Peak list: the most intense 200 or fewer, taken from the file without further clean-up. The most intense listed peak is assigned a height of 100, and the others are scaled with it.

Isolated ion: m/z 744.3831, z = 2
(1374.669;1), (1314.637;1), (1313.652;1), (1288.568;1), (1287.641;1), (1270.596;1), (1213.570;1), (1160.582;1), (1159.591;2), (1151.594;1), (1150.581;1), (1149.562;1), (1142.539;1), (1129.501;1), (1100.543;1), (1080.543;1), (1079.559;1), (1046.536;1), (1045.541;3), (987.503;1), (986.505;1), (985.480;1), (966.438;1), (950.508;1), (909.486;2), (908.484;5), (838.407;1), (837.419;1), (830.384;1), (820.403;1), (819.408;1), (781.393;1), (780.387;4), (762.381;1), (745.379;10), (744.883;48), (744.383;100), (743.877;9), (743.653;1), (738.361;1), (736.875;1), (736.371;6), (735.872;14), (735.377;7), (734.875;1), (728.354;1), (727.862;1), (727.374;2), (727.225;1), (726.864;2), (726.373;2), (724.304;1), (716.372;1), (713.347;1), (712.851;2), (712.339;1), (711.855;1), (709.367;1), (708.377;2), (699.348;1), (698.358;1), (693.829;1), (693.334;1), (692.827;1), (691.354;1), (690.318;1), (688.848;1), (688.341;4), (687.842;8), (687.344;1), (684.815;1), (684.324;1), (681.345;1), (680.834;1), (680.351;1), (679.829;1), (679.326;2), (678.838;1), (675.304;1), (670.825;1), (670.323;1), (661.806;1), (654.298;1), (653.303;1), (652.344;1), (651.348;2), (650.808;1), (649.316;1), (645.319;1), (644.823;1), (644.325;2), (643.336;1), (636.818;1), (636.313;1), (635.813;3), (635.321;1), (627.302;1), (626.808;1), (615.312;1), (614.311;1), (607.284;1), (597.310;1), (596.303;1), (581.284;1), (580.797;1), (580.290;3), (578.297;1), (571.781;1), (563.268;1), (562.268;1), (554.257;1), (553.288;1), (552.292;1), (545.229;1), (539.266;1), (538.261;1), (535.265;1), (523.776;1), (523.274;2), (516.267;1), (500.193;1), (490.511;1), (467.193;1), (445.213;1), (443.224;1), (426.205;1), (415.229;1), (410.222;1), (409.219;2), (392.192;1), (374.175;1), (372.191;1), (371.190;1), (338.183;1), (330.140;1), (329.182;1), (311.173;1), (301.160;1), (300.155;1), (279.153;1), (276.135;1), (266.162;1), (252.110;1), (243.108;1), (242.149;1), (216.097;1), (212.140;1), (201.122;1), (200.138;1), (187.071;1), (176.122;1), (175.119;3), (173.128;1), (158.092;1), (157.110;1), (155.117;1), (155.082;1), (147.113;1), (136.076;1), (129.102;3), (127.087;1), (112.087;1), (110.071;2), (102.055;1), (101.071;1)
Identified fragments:
- Q immonium, 101.071
- E immonium, 102.055
- H immonium, 110.071
- R-NH3 immonium, 112.087
- Y immonium, 136.076
- y1-H2O, 157.110
- y1-NH3, 158.092
- a2, 173.128
- y1, 175.119
- y1 iso1, 176.122
- b2, 201.122
- int(SQ), 216.097
- int(QN), 243.108
- int(NH), 252.110
- int(HK), 266.162
- b3-H2O, 311.173
- b3, 329.182
- int(SQN), 330.140
- y2, 338.183
- y3-NH3, 392.192
- y3, 409.219
- y3 iso1, 410.222
- a4, 415.229
- b4, 443.224
- y8(2+), 523.274
- y8(2+) iso1, 523.776
- y4, 538.261
- y4 iso1, 539.266
- a5, 552.292
- b5-H2O, 562.268
- b5-H2O iso1, 563.268
- y9-NH3(2+), 571.781
- b5, 580.290
- y10-H2O(2+), 635.321
- y10-NH3(2+), 635.813
- y10-NH3(2+) iso1, 636.313
- y10-NH3(2+) iso2, 636.818
- y10(2+), 644.325
- y10(2+) iso1, 644.823
- y10(2+) iso2, 645.319
- y5, 651.348
- y11-H2O(2+), 678.838
- y11-NH3(2+), 679.326
- y11-NH3(2+) iso1, 679.829
- y11(2+), 687.842
- y11(2+) iso1, 688.341
- y11(2+) iso2, 688.848
- b6-NH3, 691.354
- b6, 708.377
- p-H2O(2+), 735.377
- p-NH3(2+), 735.872
- p-NH3(2+) iso1, 736.371
- p-NH3(2+) iso2, 736.875
- p(2+), 744.383
- p(2+) iso1, 744.883
- p(2+) iso2, 745.379
- y6-H2O, 762.381
- y6, 780.387
- y6 iso1, 781.393
- b7-H2O, 819.408
- b7, 837.419
- y7, 908.484
- y7 iso1, 909.486
- b8, 950.508
- y8, 1045.541
- y8 iso1, 1046.536
- b9, 1079.559
- b10, 1150.581
- b10 iso1, 1151.594
- y9, 1159.591
- y10, 1287.641
- b11, 1313.652
- y11, 1374.669
Matches:
#1 ISQNHKELEAYR | 99%
Molecular formula: C64H102N20O21
Calculated monoisotopic mass: 1486.7528 Da
Precursor error: -0.8 ppm
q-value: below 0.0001
Protein match: site-specific DNA-methyltransferase (adenine-specific) (DW075_01165, A0A415G1J1)
Protein positions: 956-967
Order taken from the database: none

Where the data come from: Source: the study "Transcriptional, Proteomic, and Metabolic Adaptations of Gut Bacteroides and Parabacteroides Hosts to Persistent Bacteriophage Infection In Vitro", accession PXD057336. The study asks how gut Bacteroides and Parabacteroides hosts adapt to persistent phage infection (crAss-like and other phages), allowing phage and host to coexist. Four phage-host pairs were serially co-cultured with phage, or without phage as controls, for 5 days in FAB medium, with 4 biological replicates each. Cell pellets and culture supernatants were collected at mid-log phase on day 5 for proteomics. The protease here was trypsin. Which instrument and fragmentation? Orbitrap Exploris 480 and HCD.